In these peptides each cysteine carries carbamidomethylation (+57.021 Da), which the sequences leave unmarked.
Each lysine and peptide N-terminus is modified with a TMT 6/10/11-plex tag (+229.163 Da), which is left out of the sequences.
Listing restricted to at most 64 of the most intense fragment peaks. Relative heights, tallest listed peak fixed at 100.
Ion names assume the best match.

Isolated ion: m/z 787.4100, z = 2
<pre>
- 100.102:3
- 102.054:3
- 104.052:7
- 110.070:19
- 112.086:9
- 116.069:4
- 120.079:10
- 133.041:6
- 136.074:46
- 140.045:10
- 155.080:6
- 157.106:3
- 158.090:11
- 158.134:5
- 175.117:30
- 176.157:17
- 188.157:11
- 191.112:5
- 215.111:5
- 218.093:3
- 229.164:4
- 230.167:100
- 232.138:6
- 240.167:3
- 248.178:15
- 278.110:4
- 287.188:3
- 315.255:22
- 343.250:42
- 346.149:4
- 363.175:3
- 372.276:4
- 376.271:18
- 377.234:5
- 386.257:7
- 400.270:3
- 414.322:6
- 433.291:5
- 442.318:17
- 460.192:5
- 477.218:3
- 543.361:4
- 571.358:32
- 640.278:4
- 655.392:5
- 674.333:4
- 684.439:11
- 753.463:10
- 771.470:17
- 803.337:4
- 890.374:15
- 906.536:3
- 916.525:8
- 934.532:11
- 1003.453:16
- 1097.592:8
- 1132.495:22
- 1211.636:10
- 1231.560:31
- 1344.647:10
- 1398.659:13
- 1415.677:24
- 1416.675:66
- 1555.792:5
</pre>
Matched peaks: 175.117 is y1 | 232.138 is y2 | 363.175 is y3 | 477.218 is y4 | 640.278 is y5 | 803.337 is y6 | 890.374 is y7 | 1003.453 is y8 | 1132.495 is y9 | 1231.560 is y10 | 343.250 is b1 | 442.318 is b2 | 571.358 is b3 | 684.439 is b4 | 771.470 is b5 | 934.532 is b6 | 1097.592 is b7 | 1211.636 is b8 | 157.106 is y1-H2O | 158.090 is y1-NH3 | 215.111 is y2-NH3 | 346.149 is y3-NH3 | 460.192 is y4-NH3 | 753.463 is b5-H2O | 916.525 is b6-H2O | 315.255 is a1 | 414.322 is a2 | 543.361 is a3 | 906.536 is a6 | 278.110 is internal YN | 102.054 is Imm-E | 104.052 is Imm-M | 112.086 is Imm-R-NH3 | 136.074 is Imm-Y | 230.167 is whole tag
Candidate: LVEISYYNMGR
Chance of being right: 99%
Mods: only the fixed ones
Elemental formula: C68[13C]4H113N16[15N]O20S
Calculated monoisotopic mass: 1572.8173 Da
Precursor error: -7.5 ppm
Bond coverage: 10 of 10
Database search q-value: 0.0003
Protein: SEC7 domain-containing protein (NEMVEDRAFT_v1g102625, A7S350)
Protein positions: 1150-1160
Protein's organism: Nematostella vectensis

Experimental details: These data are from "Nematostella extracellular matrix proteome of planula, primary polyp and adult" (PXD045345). The sample analysed here came from Nematostella vectensis. Sample conditions: material: decellularized mesoglea (extracellular matrix). The peptides result from digestion with trypsin. The experiment used Q Exactive as its mass spectrometer.